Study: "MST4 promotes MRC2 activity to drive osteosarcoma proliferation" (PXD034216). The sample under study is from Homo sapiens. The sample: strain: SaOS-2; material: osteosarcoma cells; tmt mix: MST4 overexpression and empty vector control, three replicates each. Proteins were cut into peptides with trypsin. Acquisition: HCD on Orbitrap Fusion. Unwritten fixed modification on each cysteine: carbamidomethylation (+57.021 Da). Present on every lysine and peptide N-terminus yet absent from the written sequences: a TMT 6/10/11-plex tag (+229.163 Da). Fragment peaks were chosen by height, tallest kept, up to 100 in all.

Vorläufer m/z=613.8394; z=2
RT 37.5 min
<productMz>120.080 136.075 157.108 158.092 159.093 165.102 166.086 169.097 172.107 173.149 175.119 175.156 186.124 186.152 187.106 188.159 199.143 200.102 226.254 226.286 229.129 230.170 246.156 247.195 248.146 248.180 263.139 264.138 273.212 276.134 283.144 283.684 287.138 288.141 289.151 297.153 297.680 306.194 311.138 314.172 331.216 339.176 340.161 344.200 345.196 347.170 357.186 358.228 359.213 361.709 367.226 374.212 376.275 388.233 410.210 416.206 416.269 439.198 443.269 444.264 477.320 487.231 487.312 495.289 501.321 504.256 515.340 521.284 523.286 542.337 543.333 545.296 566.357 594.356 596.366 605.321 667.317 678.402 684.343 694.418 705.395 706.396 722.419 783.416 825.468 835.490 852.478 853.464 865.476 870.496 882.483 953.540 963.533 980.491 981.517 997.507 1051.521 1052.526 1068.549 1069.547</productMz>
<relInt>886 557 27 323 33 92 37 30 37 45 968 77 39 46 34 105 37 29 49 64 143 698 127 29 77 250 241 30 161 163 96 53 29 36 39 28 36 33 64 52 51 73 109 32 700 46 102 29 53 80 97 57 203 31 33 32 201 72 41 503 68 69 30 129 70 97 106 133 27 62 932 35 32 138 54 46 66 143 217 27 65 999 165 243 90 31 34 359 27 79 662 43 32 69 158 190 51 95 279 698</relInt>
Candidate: DVVYFQAR, 99%
PTMs: only the fixed ones; Elemental formula: C54[13C]4H88N13[15N]O15; Calculated mass: 1225.6658 Da; Precursor mass error: -1.3 ppm; Explained intensity: 68%; Bonds covered: 7 of 7; Protein: Anaphase-promoting complex subunit 5 (ANAPC5, Q9UJX4); Measured neutral mass: 1225.664 Da; Stretches of unproven order: none
Fragment annotation:
| m/z | ion |
|---|---|
| 175.12 | y1 |
| 246.16 | y2 |
| 374.21 | y3 |
| 521.28 | y4 |
| 684.34 | y5 |
| 783.42 | y6 |
| 882.48 | y7 |
| 345.20 | b1 |
| 444.26 | b2 |
| 543.33 | b3 |
| 706.40 | b4 |
| 853.46 | b5 |
| 981.52 | b6 |
| 157.11 | y1-H2O |
| 158.09 | y1-NH3 |
| 229.13 | y2-NH3 |
| 357.19 | y3-NH3 |
| 504.26 | y4-NH3 |
| 667.32 | y5-NH3 |
| 416.27 | a2 |
| 515.34 | a3 |
| 678.40 | a4 |
| 825.47 | a5 |
| 605.32 | precursor-NH3²⁺ |
| 172.11 | internal QA-CO |
| 199.14 | internal VV |
| 200.10 | internal QA |
| 263.14 | internal VY |
| 276.13 | internal FQ |
| 283.14 | internal YF-CO |
| 311.14 | internal YF |
| 347.17 | internal FQA |
| 410.21 | internal VYF |
| 439.20 | internal YFQ |
| 120.08 | Imm-F |
| 136.08 | Imm-Y |
| 230.17 | tag ion |